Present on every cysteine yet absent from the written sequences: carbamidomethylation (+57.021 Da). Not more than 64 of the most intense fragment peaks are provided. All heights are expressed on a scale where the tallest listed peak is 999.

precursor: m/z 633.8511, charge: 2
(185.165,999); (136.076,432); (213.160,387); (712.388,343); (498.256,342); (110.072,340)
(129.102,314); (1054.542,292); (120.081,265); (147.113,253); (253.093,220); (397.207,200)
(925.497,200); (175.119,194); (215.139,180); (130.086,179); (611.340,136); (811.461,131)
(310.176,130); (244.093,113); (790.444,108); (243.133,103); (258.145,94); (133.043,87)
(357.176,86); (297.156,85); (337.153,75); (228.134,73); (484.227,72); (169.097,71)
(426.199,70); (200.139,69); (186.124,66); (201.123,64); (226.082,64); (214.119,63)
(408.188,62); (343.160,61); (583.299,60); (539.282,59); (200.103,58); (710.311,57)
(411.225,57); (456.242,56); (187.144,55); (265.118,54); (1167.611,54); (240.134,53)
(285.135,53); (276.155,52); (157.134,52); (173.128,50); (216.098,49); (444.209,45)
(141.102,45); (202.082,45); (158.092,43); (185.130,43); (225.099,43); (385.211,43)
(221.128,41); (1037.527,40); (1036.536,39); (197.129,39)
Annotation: 129.102: y1-H2O; 130.086: y1-NH3; 136.076: imm Y; 147.113: y1; 173.128: int VT-CO; 185.165: a2; 186.124: int NV-CO; 187.144: int TI-CO; 197.129: int TI-H2O; 201.123: int VT; 213.160: b2; 214.119: int NV; 215.139: int TI; 216.098: int EN-CO; 226.082: int EN-H2O; 243.133: int LE; 244.093: int EN; 310.176: y2; 343.160: int ENV; 357.176: int LEN; 397.207: y3; 444.209: int ENVT; 456.242: b4; 498.256: y4; 611.340: y5; 712.388: y6; 811.461: y7; 925.497: y8; 1036.536: y9-H2O; 1054.542: y9
Peptide call: VLENVTITSYK
Reliability: high
Explained intensity: 66%
Cleavages seen: 9 of 10
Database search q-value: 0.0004
Source protein: Guanine nucleotide-binding protein-like 3 homolog (LOC118281266, A0A2H1W0I7)
Location: 557-567
Observed mass: 1265.688 Da
Termini: one end was not made by the enzyme
Order not shown by the fragments: V1-L2

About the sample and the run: Species in the dataset: Spodoptera frugiperda and Trichoplusia ni. Experimental condition: strain: Sf21; material: cells; extract: tryptic peptides, high pH reversed-phase prefractionated; method: MaxQuant Andromeda peak list, HCD FTMS. Digestion protease: trypsin. The peak lists were processed by MaxQuant, which moves fragments of known charge to their 1+ m/z.